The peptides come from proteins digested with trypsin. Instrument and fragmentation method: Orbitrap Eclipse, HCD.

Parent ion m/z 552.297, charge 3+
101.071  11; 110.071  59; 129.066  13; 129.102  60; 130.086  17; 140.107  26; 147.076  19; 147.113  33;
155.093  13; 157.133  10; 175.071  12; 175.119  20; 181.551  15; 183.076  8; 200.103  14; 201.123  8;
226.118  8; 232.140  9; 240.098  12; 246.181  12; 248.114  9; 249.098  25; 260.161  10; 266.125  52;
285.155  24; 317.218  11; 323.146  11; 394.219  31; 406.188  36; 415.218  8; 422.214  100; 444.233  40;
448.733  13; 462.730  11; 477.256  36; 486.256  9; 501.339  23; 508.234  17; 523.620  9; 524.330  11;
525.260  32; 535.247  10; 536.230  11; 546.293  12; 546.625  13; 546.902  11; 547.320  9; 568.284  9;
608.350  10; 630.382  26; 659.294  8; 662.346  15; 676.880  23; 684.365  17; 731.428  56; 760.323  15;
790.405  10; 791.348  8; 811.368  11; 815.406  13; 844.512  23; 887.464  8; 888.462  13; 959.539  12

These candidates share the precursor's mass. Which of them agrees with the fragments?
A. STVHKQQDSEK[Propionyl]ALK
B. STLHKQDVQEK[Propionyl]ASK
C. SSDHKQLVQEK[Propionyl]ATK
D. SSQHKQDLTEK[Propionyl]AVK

D. Counting the matched b and y ions gives 4 for A, 1 for B, 2 for C and 15 for D.

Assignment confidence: fairly high, 90%
Matched peaks: 147.113 (y1 +K), 246.181 (y2 +V), 317.218 (y3 +A), 501.339 (y4 +K[Propionyl]), 630.382 (y5 +E), 731.428 (y6 +T), 844.512 (y7 +L), 959.539 (y8 +D), 608.350 (y10++ +KQ), 676.880 (y11++ +H), 175.071 (b2 +SS), 568.284 (b5 +QHK), 811.368 (b7 +QD), 406.188 (b7++), 462.730 (b8++ +L), 129.102 (y1-H2O), 130.086 (y1-NH3), 147.076 (a2), 546.293 (precursor-H2O+++), 546.625 (precursor-NH3+++), 394.219 (int. QHK), 415.218 (int. TEK[Propionyl]), 486.256 (int. TEK[Propionyl]A), 101.071 (imm Q), 110.071 (imm H)